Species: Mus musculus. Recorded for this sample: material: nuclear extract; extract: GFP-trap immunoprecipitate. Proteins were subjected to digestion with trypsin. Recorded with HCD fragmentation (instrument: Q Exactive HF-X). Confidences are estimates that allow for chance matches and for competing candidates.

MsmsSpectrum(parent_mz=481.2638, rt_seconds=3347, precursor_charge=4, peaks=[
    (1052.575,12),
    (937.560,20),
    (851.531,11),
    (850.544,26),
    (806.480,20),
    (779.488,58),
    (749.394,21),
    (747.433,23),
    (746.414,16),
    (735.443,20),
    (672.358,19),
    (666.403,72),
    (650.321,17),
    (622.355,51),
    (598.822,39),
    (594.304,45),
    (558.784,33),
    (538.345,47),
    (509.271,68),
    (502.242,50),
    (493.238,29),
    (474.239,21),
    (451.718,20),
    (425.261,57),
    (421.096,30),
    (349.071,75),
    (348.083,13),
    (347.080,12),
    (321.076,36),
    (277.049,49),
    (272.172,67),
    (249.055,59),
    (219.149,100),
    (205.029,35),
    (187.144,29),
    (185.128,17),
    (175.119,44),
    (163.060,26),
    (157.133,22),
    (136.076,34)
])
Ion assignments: 509.271 y_4, 622.355 y_5, 735.443 y_6, 806.480 y_7, 451.718 b_8 2+, 502.242 b_9 2+, 558.784 b_10 2+, 594.304 b_11 2+, 493.238 b_9-H2O 2+
Match: KGTSREDQTLALLSQFK, high
Molecular formula: C83H140N24O28; Calculated mass: 1921.0269 Da; Matched intensity: 23%; Bond coverage: 6 of 16; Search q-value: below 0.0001; Protein match: Spliceosome-associated protein CWC27 homolog (Cwc27, Q3TKY6); Neutral mass: 1921.026 Da; Residues whose order the peaks leave open: K1-Q8, S14-K17
Probably co-isolated: VFGSDSALQIHLR (3+, m/z 481.60): 175.119 y_1, 425.261 y_3, 538.345 y_4, 666.403 y_5, 779.488 y_6, 937.560 y_8